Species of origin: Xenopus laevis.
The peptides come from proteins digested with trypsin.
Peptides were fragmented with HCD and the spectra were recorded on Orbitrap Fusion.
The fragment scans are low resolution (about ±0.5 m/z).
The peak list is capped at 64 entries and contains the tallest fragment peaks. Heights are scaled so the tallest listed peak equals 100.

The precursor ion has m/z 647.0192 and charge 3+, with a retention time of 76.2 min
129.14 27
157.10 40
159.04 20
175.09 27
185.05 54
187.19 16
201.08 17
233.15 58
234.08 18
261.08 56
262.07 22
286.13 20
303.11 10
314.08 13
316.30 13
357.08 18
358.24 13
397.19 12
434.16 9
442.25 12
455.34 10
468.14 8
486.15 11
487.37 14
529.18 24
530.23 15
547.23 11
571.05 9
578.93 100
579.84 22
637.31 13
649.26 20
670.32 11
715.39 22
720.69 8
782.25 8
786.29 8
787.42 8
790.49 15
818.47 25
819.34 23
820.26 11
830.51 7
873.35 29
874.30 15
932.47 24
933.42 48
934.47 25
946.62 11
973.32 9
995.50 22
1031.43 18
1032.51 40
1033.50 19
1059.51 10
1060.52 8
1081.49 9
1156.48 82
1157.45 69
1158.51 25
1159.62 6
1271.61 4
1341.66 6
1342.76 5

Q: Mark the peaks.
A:
mz,ion
157.10,a2
159.04,imm W
175.09,y1
185.05,b2
286.13,a3 or y2-NH3
303.11,y2
314.08,b3
529.18,y4
578.93,y10^2
670.32,b6
715.39,y5
720.69,y13^2
786.29,y6
873.35,y7
874.30,y7 13C
1059.51,y9
1060.52,y9 13C
1156.48,y10
1157.45,y10 13C

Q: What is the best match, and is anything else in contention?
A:
* LAEWVAIPSVSAWPEKR [very strong, 99%]

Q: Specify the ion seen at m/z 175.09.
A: The ion at m/z 175.09 is y1, corresponding to the last residue (R), charge 1+.

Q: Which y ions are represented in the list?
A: y1, y2, y4, y5, y6, y7, y9, y10 and y13.

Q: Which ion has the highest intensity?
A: m/z 578.93: y10^2, the last 10 residues (PSVSAWPEKR), charge 2+.